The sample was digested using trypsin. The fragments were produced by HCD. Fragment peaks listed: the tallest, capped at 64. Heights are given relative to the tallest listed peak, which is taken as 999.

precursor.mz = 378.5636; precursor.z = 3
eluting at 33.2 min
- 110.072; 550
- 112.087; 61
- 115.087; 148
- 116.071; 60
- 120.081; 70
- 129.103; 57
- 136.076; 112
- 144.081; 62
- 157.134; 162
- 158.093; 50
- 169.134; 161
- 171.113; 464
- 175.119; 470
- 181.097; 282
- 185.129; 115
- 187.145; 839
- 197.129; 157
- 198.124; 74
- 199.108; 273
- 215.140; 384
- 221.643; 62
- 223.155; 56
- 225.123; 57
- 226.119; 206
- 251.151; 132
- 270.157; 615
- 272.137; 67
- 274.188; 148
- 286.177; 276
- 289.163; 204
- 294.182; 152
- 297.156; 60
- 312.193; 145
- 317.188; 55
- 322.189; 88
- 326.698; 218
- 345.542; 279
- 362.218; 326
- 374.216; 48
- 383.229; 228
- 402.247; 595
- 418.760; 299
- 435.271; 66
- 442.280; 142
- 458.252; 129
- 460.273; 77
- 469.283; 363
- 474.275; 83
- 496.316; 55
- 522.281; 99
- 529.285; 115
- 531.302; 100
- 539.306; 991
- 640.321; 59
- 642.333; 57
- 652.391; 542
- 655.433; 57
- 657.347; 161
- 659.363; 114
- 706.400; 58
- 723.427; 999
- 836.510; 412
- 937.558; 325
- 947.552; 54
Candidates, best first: {"VPTLAIHLNR": "99%"}
Modified residues: none
Monoisotopic mass: 1132.6717 Da
Mass error: -2.4 ppm
Share of listed intensity explained: 84%
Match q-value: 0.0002
Order taken from the database: none
Fragment annotation:
- 110.072; 550 <immonium H>
- 112.087; 61 <immonium R-NH3>
- 115.087; 148 <unassigned>
- 116.071; 60 <unassigned>
- 120.081; 70 <unassigned>
- 129.103; 57 <unassigned>
- 136.076; 112 <unassigned>
- 144.081; 62 <unassigned>
- 157.134; 162 <int LA-CO>
- 158.093; 50 <y1-NH3>
- 169.134; 161 <a2>
- 171.113; 464 <int PT-CO>
- 175.119; 470 <y1>
- 181.097; 282 <int PT-H2O>
- 185.129; 115 <int LA>
- 187.145; 839 <int TL-CO>
- 197.129; 157 <b2>
- 198.124; 74 <unassigned>
- 199.108; 273 <int PT>
- 215.140; 384 <int TL>
- 221.643; 62 <unassigned>
- 223.155; 56 <int IH-CO>
- 225.123; 57 <unassigned>
- 226.119; 206 <unassigned>
- 251.151; 132 <int IH>
- 270.157; 615 <y4^2>
- 272.137; 67 <y2-NH3>
- 274.188; 148 <unassigned>
- 286.177; 276 <int TLA>
- 289.163; 204 <y2>
- 294.182; 152 <int PTL-H2O>
- 297.156; 60 <unassigned>
- 312.193; 145 <int PTL>
- 317.188; 55 <unassigned>
- 322.189; 88 <int AIH>
- 326.698; 218 <y5^2>
- 345.542; 279 <y9^3>
- 362.218; 326 <y6^2>
- 374.216; 48 <unassigned>
- 383.229; 228 <int PTLA>
- 402.247; 595 <y3>
- 418.760; 299 <y7^2>
- 435.271; 66 <int LAIH>
- 442.280; 142 <unassigned>
- 458.252; 129 <unassigned>
- 460.273; 77 <y8-H2O^2>
- 469.283; 363 <y8^2>
- 474.275; 83 <unassigned>
- 496.316; 55 <int PTLAI>
- 522.281; 99 <y4-NH3>
- 529.285; 115 <unassigned>
- 531.302; 100 <unassigned>
- 539.306; 991 <y4>
- 640.321; 59 <unassigned>
- 642.333; 57 <unassigned>
- 652.391; 542 <y5>
- 655.433; 57 <unassigned>
- 657.347; 161 <unassigned>
- 659.363; 114 <unassigned>
- 706.400; 58 <y6-NH3>
- 723.427; 999 <y6>
- 836.510; 412 <y7>
- 937.558; 325 <y8>
- 947.552; 54 <unassigned>